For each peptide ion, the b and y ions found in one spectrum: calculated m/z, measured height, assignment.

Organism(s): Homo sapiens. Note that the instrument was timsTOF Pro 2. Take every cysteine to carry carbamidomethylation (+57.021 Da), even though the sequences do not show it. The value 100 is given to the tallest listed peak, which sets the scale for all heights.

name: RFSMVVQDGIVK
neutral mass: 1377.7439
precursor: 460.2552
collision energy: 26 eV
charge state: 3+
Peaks
(1020.493,37) <b9>
(848.445,29) <b7>
(758.441,75) <y7>
(720.386,30) <b6>
(659.372,100) <y6>
(621.318,55) <b5>
(531.314,34) <y5>
(522.249,73) <b4>
(424.726,85) <b7++>
(391.209,48) <b3>
(311.163,52) <b5++>

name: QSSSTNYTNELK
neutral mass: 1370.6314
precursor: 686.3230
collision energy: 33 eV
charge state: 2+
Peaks
(1243.580,49) <y11>
(1225.533,30) <b11>
(1156.548,41) <y10>
(1112.449,38) <b10>
(1069.516,27) <y9>
(982.484,38) <y8>
(881.436,45) <y7>
(768.316,24) <b7>
(767.393,52) <y6>
(604.330,100) <y5>
(503.282,58) <y4>

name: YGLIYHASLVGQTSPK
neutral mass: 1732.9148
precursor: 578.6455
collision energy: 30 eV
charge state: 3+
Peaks
(1287.669,35) <y12>
(1174.625,9) <b11>
(1124.606,13) <y11>
(1117.604,24) <b10>
(1018.536,9) <b9>
(987.547,24) <y10>
(916.510,54) <y9>
(905.452,33) <b8>
(829.478,18) <y8>
(818.420,19) <b7>
(785.933,100) <y15++>
(757.422,44) <y14++>
(716.394,43) <y7>
(702.370,33) <b13++>
(700.880,81) <y13++>
(644.338,86) <y12++>
(617.325,48) <y6>
(562.807,49) <y11++>
(560.304,25) <y5>
(559.306,37) <b10++>
(453.229,48) <b8++>
(447.260,37) <b4>
(432.245,51) <y4>
(374.195,9) <b6++>
(358.701,61) <y7++>
(334.176,50) <b3>
(331.198,46) <y3>
(244.166,45) <y2>
(221.092,33) <b2>

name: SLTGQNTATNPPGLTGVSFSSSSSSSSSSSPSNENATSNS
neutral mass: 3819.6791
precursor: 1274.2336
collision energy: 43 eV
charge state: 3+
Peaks
(1609.818,65) <b17>
(1542.615,43) <y16>
(1453.728,47) <b15>
(1352.680,26) <b14>
(1281.519,32) <y13>
(1107.455,39) <y11>
(1085.522,48) <b11>
(1020.423,70) <y10>
(988.469,50) <b10>
(836.338,30) <y8>
(773.379,27) <b8>
(702.342,100) <b7>
(601.294,50) <b6>
(479.210,18) <y5>
(408.173,59) <y4>
(307.125,40) <y3>

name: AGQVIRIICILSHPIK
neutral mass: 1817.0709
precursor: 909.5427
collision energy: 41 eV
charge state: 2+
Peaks
(1461.836,100) <b13>
(1324.777,68) <b12>
(1237.745,46) <b11>
(1124.661,13) <b10>
(1011.577,26) <b9>
(967.539,69) <y8>
(694.425,56) <y6>
(625.378,76) <b6>
(357.250,87) <y3>